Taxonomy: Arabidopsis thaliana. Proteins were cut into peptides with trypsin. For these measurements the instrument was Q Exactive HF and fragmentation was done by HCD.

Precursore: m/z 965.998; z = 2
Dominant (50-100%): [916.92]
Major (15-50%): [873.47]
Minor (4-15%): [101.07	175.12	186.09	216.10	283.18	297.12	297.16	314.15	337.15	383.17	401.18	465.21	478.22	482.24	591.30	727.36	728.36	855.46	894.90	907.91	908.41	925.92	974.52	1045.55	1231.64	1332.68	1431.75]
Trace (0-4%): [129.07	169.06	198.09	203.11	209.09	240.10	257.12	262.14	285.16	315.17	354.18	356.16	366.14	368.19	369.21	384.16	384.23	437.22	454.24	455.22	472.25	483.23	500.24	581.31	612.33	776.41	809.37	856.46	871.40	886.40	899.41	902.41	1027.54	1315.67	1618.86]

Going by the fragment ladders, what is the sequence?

The uncharged mass of the precursor at m/z 965.998 (2+) is 1929.981 Da.

Here is the y series, read from the C-terminus and starting from water plus a proton (19.018):
y2 262.14: +243.12 = a gap that may be D + K, or R + S (this step gives no order)
y4 478.22: +216.08 = a gap that may be D + T, or E + S (this step gives no order)
y5 591.30: +113.08 = L/I
y6 776.41: +185.11 = K(+57.02)
y7 873.47: +97.06 = P
y8 974.52: +101.05 = T
y9 1045.55: +71.03 = A
y10 1231.64: +186.09 = W
y11 1332.68: +101.04 = T
y12 1431.75: +99.07 = V
From the last y ion to the intact peptide (MH+): 499.24 = an unassigned stretch

Starting from a proton (1.007), the b series reads from the N-terminus:
b2 186.09: +185.08 = a gap that may be A + N, or G + Q (this step gives no order)
b3 314.15: +128.06 = Q
b4 401.18: +87.03 = S
b5 500.24: +99.06 = V

So far the sequence reads (185.08 Da)QSVVTWATPK(cam)L(216.08 Da)(243.12 Da), with masses in place of the unread parts. Any L could be I.

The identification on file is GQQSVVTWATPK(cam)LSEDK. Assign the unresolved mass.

- GQ: calculated 185.080, observed 185.08
- SE: calculated 216.075, observed 216.08
- DK: calculated 243.122, observed 243.12
Peptide mass: 1929.980 Da (calculated).

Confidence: probable
Peak annotations:
m/z 101.07: imm. Q
m/z 169.06: b2-NH3
m/z 186.09: b2
m/z 262.14: y2
m/z 297.12: b3-NH3
m/z 297.16: internal QSV-H2O
m/z 314.15: b3
m/z 315.17: internal QSV
m/z 383.17: b4-H2O
m/z 384.16: b4-NH3
m/z 384.23: internal TPK(cam)
m/z 401.18: b4
m/z 472.25: a5
m/z 478.22: y4
m/z 482.24: b5-H2O
m/z 500.24: b5
m/z 581.31: b6-H2O
m/z 591.30: y5
m/z 612.33: internal PK(cam)LSE
m/z 727.36: internal PK(cam)LSED
m/z 776.41: y6
m/z 855.46: y7-H2O
m/z 873.47: y7
m/z 974.52: y8
m/z 1027.54: y9-H2O
m/z 1045.55: y9
m/z 1231.64: y10
m/z 1332.68: y11
m/z 1431.75: y12